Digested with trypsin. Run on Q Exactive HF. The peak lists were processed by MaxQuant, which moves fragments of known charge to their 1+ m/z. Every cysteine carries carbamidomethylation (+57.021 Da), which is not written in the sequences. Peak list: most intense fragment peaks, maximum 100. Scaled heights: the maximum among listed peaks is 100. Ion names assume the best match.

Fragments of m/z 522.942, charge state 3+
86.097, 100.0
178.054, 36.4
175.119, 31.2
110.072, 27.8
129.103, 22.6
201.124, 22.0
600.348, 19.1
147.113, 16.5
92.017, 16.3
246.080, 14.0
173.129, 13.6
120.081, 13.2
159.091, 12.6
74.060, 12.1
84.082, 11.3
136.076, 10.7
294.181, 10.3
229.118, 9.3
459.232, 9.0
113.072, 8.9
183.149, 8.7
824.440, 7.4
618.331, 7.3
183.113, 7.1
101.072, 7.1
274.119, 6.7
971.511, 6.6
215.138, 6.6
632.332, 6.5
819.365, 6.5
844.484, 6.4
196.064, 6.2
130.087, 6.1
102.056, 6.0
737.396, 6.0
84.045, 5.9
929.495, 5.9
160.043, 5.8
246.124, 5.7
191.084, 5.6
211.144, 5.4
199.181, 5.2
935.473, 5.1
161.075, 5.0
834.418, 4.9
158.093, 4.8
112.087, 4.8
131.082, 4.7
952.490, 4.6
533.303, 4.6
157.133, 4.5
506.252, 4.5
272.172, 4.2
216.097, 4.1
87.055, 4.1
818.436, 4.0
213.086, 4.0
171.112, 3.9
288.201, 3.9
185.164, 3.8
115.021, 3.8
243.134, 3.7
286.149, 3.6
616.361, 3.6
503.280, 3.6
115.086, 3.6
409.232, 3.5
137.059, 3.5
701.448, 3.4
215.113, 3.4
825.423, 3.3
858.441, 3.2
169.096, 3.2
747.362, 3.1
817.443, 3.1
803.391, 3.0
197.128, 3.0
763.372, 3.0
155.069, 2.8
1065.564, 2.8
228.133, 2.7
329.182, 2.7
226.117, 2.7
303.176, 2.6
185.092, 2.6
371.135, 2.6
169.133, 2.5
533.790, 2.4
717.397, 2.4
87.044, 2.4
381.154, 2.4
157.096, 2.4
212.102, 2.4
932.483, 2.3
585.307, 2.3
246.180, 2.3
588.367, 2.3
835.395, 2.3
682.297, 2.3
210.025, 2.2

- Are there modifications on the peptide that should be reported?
  No modifications to list.

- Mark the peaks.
  175.119 [y1] | 600.348 [y5] | 737.396 [y6] | 824.440 [y7] | 952.490 [y8] | 1065.564 [y9] | 533.303 [y9^2+] | 229.118 [b2] | 158.093 [y1-NH3] | 935.473 [y8-NH3] | 201.124 [a2] | 329.182 [int LQS] | 74.060 [Imm-T] | 84.045 [Imm-Q-NH3] | 86.097 [Imm-L/I] | 101.072 [Imm-Q] | 110.072 [Imm-H] | 112.087 [Imm-R-NH3] | 159.091 [Imm-W]

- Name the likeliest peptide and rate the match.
  LDSWLQSHPQTVR - 0.90

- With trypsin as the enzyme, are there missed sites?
  There are none.

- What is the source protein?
  CGNR zinc finger (SRIMR7_41545, A0ABY3ZEP1), residues 72 to 84.

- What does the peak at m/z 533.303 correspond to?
  Assignment for m/z 533.303: y9^2+, i.e. the last 9 residues (LQSHPQTVR), charge 2+.

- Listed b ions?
  b2.